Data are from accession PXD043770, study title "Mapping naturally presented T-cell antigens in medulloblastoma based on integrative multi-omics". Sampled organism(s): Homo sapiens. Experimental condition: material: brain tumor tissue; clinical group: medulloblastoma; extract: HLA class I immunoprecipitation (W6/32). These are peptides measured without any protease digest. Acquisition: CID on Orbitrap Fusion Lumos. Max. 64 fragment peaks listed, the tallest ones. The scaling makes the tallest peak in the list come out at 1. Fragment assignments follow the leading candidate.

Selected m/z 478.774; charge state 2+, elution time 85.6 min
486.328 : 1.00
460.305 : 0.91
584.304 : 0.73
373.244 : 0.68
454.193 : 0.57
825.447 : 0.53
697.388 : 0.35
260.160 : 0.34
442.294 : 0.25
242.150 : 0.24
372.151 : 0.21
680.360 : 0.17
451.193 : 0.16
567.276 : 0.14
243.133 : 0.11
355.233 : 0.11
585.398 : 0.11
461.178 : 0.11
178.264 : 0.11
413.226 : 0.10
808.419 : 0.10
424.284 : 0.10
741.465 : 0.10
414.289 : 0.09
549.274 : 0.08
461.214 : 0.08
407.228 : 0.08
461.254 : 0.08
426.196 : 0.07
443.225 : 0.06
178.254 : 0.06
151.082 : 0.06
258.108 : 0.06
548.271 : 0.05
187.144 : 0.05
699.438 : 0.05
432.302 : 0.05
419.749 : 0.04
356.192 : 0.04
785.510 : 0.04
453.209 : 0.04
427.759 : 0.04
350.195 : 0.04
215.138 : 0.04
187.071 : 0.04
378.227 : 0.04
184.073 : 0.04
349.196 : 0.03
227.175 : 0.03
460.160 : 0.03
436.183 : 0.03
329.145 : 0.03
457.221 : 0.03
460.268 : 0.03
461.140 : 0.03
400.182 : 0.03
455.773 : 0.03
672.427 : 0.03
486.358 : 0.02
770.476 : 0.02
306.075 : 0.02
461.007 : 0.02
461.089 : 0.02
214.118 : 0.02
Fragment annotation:
260.160 y2 +QL
373.244 y3 +L
486.328 y4 +L
585.398 y5 +V
699.438 y6 +N
770.476 y7 +A
187.071 b2 +DA
258.108 b3 +A
372.151 b4 +N
584.304 b6 +VL
697.388 b7 +L
825.447 b8 +Q
242.150 y2-H2O
243.133 y2-NH3
355.233 y3-H2O
453.209 b5-H2O
454.193 b5-NH3
567.276 b6-NH3
680.360 b7-NH3
808.419 b8-NH3
214.118 internal NV
227.175 internal LL
356.192 internal AANV
Ranking:
#1 DAANVLLQL	confident
Mods: none | Elemental formula: C42H73N11O14 | Calculated mass: 955.5338 Da | Matched intensity: 63% | Backbone bonds with an ion: 7 of 8 | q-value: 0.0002 | Organism: Homo sapiens | Neutral mass: 955.533 Da | Order taken from the database: D1-A2